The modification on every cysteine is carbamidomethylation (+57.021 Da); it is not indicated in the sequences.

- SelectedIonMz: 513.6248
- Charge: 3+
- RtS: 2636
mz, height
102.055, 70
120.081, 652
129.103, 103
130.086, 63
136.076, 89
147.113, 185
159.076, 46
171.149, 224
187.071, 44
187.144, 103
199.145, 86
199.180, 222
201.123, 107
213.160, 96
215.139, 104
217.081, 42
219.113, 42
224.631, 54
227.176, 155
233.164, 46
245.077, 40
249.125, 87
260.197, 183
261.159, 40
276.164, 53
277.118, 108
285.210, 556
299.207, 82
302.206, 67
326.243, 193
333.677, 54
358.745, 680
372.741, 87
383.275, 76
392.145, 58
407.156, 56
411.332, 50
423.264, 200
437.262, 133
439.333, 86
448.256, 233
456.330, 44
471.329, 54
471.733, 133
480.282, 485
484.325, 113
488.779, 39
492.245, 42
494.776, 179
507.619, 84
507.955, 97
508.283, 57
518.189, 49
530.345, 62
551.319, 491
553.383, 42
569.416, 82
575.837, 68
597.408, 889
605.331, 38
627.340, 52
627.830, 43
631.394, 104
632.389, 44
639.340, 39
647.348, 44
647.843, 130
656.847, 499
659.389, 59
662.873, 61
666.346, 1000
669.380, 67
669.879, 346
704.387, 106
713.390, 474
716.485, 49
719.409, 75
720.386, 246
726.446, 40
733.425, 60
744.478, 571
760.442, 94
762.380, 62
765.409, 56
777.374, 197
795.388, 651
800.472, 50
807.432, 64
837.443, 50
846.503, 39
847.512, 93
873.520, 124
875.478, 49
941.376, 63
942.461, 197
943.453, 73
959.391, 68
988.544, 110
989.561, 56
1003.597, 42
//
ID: LLRTLFEDAGYLK (prob. 99%)
Modifications: none
Elemental formula: C72H115N17O20
Matched intensity: 66%
Bonds covered: 12 of 12
Precursor neutral mass: 1537.853 Da
Stretches of unproven order: none
Identified fragments: y1 (147.11) | y2 (260.20) | y3 (423.26) | y4 (480.28) | y5 (551.32) | y5^2+ (276.16) | y6 (666.35) | y6^2+ (333.68) | y7 (795.39) | y8 (942.46) | y8^2+ (471.73) | y11^2+ (656.85) | y12^2+ (713.39) | b2 (227.18) | b3 (383.28) | b4 (484.33) | b5 (597.41) | b5^2+ (299.21) | b6 (744.48) | b6^2+ (372.74) | b7 (873.52) | b7^2+ (437.26) | b8 (988.54) | b8^2+ (494.78) | y1-H2O (129.10) | y1-NH3 (130.09) | y7-H2O (777.37) | y11-H2O^2+ (647.84) | y12-H2O^2+ (704.39) | a2 (199.18) | a4 (456.33) | a5 (569.42) | a6 (716.49) | prec-H2O^3+ (507.62) | prec-NH3^3+ (507.96) | DA-CO internal (159.08) | DA internal (187.07) | TL-CO internal (187.14) | TL internal (215.14) | ED-CO internal (217.08) | LF-CO internal (233.16) | ED internal (245.08) | FE-CO internal (249.13) | LF internal (261.16) | FE internal (277.12) | FED internal (392.15) | DAGY internal (407.16) | E immonium (102.06) | F immonium (120.08) | Y immonium (136.08)

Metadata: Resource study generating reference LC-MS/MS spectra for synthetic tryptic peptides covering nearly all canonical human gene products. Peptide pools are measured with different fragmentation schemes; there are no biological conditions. The sample: run type: standard. Which fragmentation method? HCD. Origin: chemical peptide synthesis.